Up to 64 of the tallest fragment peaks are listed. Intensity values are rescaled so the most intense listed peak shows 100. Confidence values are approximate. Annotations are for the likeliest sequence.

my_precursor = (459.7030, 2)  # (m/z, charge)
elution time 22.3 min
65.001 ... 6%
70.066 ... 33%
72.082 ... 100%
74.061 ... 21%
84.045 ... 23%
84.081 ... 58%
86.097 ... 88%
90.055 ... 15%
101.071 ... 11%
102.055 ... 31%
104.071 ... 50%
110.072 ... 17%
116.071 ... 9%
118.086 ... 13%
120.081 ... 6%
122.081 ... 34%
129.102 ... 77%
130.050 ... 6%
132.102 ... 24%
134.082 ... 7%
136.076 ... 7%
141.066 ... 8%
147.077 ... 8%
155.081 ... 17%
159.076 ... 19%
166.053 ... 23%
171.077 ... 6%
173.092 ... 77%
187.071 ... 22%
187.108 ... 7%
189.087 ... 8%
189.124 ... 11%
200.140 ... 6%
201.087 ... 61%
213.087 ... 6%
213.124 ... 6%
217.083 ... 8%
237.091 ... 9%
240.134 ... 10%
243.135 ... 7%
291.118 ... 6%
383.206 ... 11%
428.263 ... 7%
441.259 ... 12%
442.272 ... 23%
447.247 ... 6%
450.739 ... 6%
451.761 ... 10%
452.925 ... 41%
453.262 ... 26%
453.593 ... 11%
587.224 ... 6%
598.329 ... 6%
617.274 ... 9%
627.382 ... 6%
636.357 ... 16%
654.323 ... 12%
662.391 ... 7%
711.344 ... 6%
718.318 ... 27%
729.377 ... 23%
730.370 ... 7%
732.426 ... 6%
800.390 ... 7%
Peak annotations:
immonium T	74.061
immonium E-H2O	84.045
immonium L/I	86.097
immonium E	102.055
immonium H	110.072
y1	132.102
a2	173.092
b2	201.087
y3	383.206
y5	617.274
y6-CH4SO	654.323
y6	718.318
Possible identities:
- AETSM[+15.9949]HNL 98%
Modified residues: oxidation on M5; Theoretical neutral mass: 917.3913 Da; Backbone bonds with an ion: 4 of 7; Source protein: Endophilin-A2 (SH3GL1, Q99961); Residues: 197-204; Residues the ladder does not order: A1-E2, S4-M5, H6-N7

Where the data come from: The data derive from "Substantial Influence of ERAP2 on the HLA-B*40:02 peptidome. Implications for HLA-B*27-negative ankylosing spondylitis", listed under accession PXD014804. The material is from Homo sapiens. Conditions of this sample: strain: HMy2.C1R transfected with HLA-B*40:02; material: B lymphoblastoid cells; extract: HLA class I-bound peptides (W6/32 immunoaffinity, acid elution). The workflow contained no protease digestion step. Acquisition: HCD on Q Exactive.